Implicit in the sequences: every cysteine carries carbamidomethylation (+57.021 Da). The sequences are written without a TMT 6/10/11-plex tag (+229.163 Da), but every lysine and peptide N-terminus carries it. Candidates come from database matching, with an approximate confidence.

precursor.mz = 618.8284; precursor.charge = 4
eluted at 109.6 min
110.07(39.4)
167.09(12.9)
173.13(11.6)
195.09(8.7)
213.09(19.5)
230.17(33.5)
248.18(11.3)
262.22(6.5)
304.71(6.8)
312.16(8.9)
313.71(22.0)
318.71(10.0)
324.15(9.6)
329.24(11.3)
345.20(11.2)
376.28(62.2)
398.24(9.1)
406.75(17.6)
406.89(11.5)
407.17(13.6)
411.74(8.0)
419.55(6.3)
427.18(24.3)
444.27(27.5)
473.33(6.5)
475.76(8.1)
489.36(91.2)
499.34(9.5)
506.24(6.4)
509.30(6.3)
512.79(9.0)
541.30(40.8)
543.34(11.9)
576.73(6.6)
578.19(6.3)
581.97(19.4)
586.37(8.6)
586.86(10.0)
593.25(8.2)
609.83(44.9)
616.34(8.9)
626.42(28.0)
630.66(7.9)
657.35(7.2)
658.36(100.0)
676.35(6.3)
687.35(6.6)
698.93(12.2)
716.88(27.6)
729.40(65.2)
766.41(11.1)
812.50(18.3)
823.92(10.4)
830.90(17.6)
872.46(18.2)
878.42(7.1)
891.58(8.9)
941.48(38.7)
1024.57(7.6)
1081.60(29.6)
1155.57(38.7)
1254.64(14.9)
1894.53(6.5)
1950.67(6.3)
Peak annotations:
110.07 immonium H
167.09 internal HG-CO
195.09 internal HG
213.09 internal PD
230.17 cleaved tag
312.16 internal PDV
313.71 y3^2+
324.15 internal WH
329.24 b1
376.28 y1
398.24 y4-NH3^2+
406.75 y4^2+
406.89 y8^3+
407.17 internal HGPD
427.18 internal PDVD
444.27 b2
489.36 y2
512.79 y6^2+
541.30 y7^2+
543.34 b3
581.97 y13^3+
609.83 y8^2+
626.42 y3
658.36 b4
687.35 b11-H2O^2+
716.88 y10^2+
729.40 b5
766.41 y11^2+
812.50 y4
823.92 y12^2+
830.90 b14^2+
872.46 y13^2+
941.48 b7
1024.57 y6
1081.60 y7
1155.57 b9
1254.64 b10
Rank 1: VDVDAPDVDVHGPDWHLK (0.99)
Modified residues: only the fixed ones | Formula: C106[13C]8H172N26[15N]2O33 | Monoisotopic mass: 2471.2851 Da | Error: -0.2 ppm | Intensity explained: 82% | Bond coverage: 16 of 17 | Protein's organism: Felis catus

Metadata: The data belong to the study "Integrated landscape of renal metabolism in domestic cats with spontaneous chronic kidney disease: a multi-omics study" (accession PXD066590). The sample was obtained from Felis catus. The sample: material: kidney medulla. Enzyme used for proteolysis: trypsin. Mass spectrometer: Orbitrap Fusion Lumos.